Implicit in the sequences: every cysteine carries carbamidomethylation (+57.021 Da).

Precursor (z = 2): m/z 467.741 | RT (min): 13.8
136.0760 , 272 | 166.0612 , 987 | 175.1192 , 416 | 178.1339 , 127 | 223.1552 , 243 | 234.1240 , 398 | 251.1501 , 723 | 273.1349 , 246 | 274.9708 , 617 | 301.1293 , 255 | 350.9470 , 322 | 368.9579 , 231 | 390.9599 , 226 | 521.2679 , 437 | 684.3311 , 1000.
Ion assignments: 684.3311: y6, 251.1501: b2, 521.2679: y5, 175.1192: y1, 136.0760: imm. Y, 301.1293: int(HY), 273.1349: int(HY-CO), 223.1552: a2
Suggested sequence: IHYSSTAR
ID confidence: more likely than not
Neutral mass: 933.467 Da

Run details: The sample was sourced from Equus caballus. Sample details: material: synovial fluid; health: osteoarthritis; extract: ProteoMiner low-abundance protein enrichment, on-bead tryptic digest. Proteins were cut into peptides with trypsin. The instrument was Q Exactive.